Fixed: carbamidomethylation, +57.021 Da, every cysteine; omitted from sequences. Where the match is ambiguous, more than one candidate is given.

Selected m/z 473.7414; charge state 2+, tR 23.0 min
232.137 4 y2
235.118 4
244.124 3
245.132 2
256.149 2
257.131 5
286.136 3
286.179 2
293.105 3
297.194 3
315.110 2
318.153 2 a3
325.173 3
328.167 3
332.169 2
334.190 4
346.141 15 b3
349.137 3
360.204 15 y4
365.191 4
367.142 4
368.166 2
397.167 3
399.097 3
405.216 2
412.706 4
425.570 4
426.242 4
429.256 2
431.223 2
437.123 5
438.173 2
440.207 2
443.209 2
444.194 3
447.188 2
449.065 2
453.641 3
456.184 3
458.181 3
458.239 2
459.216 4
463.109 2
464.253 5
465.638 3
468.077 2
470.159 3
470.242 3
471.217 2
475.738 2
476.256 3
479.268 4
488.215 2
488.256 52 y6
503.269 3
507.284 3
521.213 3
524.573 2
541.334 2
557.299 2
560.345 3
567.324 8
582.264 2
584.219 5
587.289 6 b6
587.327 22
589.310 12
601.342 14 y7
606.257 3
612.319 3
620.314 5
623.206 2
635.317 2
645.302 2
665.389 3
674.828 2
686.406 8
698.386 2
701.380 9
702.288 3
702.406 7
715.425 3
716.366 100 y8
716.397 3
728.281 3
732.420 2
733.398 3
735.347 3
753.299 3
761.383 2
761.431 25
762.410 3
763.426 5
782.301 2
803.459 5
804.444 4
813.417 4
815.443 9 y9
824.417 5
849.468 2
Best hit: MVDLGAGAGR (99%)
Chemical formula: C38H67N13O13S | Precursor error: -2.1 ppm | Share of listed intensity explained: 39% | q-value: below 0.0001 | Protein: ArsR family/SAM-dependent transcriptional regulator (CCNA_02225, A0A0H3C9V6) | Residues: 156-165 | Species: Caulobacter vibrioides | Specificity: one end was not made by the enzyme | Order not shown by the fragments: G5-A6, G7-A8, G9-R10

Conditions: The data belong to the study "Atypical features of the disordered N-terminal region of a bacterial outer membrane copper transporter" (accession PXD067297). This one is from Caulobacter vibrioides NA1000. Periplasmic/OM extraction with Zwittergent, FASP digestion with trypsin or trypsin/Glu-C, nanoElute C18 column, timsTOF Pro PASEF, Mascot search. Experimental condition: strain: NA1000; medium: PYE. Enzyme used for proteolysis: trypsin. Spectra from timsTOF Pro.